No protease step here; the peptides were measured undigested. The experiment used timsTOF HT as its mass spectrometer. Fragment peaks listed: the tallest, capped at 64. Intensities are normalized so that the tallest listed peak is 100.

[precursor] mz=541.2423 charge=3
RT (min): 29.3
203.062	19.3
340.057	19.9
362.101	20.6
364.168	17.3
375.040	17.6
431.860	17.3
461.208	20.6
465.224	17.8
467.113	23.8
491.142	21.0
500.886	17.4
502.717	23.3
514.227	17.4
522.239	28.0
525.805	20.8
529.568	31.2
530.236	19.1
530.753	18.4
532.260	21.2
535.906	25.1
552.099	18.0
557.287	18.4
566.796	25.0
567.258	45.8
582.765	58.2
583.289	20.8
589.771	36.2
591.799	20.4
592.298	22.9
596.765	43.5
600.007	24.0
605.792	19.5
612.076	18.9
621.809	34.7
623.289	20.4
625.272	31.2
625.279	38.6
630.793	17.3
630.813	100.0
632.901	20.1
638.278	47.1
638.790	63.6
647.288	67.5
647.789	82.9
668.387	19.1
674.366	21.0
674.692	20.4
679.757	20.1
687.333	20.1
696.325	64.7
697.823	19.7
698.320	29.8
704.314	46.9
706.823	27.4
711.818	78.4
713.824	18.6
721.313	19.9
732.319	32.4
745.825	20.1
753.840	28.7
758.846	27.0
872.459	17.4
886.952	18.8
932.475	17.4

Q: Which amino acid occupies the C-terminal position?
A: Tyrosine, written Y.

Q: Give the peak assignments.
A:
| m/z | ion |
|---|---|
| 567.258 | y4 |
| 704.314 | y5 +H |
| 630.813 | y9^2 |
| 696.325 | y10^2 +M |
| 753.840 | y11^2 +D |
| 362.101 | b3 +DDM |
| 491.142 | b4 +E |
| 732.319 | b6 +KI |
| 596.765 | b9^2 +WHH |
| 647.288 | b10^2 +T |
| 557.287 | y8-H2O^2 |
| 621.809 | y9-H2O^2 |
| 687.333 | y10-H2O^2 |
| 638.278 | b10-H2O^2 |
| 711.818 | b11-H2O^2 |
| 647.789 | b10^2+i |

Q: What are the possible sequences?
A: DDMEKIWHHTFY [99%]